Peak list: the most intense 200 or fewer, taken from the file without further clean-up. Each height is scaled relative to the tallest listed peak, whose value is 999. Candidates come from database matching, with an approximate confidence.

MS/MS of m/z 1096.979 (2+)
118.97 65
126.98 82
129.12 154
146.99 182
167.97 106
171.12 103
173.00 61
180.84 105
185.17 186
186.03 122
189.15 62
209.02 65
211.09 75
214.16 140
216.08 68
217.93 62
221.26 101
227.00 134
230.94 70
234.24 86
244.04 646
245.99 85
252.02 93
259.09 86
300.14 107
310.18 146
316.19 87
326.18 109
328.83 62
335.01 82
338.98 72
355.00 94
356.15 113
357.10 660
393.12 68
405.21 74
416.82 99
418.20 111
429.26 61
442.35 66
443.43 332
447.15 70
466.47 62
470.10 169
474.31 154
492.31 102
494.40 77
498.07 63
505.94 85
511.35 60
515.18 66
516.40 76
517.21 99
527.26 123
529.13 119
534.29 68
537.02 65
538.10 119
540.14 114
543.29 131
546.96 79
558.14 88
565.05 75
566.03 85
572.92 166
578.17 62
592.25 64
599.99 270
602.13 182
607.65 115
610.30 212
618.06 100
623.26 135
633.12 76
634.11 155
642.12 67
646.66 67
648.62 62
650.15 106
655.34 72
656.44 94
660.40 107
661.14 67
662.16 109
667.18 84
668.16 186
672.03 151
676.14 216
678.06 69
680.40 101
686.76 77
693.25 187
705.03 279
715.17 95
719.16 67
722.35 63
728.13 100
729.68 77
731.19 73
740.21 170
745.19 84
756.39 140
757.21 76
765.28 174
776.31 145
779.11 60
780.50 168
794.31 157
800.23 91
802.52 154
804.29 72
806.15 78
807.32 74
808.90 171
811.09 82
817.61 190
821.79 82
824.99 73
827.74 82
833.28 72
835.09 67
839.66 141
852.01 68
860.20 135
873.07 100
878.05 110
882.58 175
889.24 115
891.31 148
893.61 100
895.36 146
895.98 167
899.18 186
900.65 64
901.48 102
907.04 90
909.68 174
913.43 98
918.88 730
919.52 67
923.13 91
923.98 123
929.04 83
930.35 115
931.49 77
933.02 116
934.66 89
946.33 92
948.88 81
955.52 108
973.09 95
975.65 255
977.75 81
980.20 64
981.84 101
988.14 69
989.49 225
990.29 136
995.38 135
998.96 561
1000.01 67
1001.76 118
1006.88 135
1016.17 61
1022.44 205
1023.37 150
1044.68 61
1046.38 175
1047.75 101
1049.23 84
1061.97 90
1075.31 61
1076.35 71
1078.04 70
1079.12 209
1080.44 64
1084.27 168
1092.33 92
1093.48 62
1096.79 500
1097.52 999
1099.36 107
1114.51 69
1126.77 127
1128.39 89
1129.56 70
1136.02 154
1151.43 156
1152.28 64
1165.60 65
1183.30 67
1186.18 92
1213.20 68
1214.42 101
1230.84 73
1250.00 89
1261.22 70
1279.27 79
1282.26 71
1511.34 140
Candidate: NELPTETEQEMDTNADEVK
Reliability: good, 90%
Calculated mass: 2191.9427 Da | Share of listed intensity explained: 17% | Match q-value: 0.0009 | Order not fixed by the main ion series: N1-E2, P4-T7, E8-Q9, T13-E17
Interpreted peaks:
* 918.88 = y16^2+
* 357.10 = b3
* 244.04 = b2
* 705.03 = y12^2+
* 975.65 = y17^2+
* 1022.44 = y9
* 146.99 = y1
* 1151.43 = y10
* 1023.37 = y9 isotope
* 891.31 = y8
* 776.31 = y7
* 227.00 = b2-NH3
* 527.26 = a5
* 538.10 = b5-NH3
* 245.99 = y2
* 667.18 = b6-NH3
* 216.08 = a2
* 1152.28 = y10 isotope

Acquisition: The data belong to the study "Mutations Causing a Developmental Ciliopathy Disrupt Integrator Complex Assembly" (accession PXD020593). Organisms in this study: Drosophila melanogaster and Homo sapiens. Enzyme used for proteolysis: trypsin. Instrument = Orbitrap Fusion. Fragment tolerance: 0.5 m/z.